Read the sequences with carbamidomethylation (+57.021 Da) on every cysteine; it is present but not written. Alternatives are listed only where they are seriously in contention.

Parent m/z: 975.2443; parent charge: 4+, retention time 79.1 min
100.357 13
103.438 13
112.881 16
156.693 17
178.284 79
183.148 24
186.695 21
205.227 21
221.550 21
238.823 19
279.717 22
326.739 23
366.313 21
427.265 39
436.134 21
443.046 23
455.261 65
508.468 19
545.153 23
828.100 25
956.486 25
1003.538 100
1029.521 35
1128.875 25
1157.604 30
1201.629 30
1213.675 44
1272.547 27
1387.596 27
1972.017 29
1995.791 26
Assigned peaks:
mz,ion
1003.538,y10
1213.675,y12
1029.521,y20 2+
455.261,b5
1272.547,b13
427.265,a5
Candidates:
- GLQGVGPGCTDETLLSAIASALHTSTM[Oxidation]PITGQLSAAVEK, about even, 60%
- something else, about even, 40%

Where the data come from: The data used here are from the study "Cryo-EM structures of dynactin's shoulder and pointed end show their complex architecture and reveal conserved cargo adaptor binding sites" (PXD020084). Organism: Homo sapiens. Structural study of the dynactin complex combining cryo-EM with crosslinking mass spectrometry to build models of the shoulder and pointed end. Purified dynactin was crosslinked with BS3, digested, and crosslinked peptides were enriched by strong cation exchange and size exclusion chromatography fractionation before LC-MS/MS; crosslinks support subunit assignment. Purified dynactin crosslinked with BS3, acetone precipitated, reduced, alkylated, Lys-C/trypsin digested; crosslinks enriched by SCX or peptide SEC fractionation; nanoLC on 50 cm EASY-Spray column, Orbitrap Fusion Lumos data-dependent acquisition. The digesting enzyme was trypsin. These spectra were measured on Orbitrap Fusion Lumos.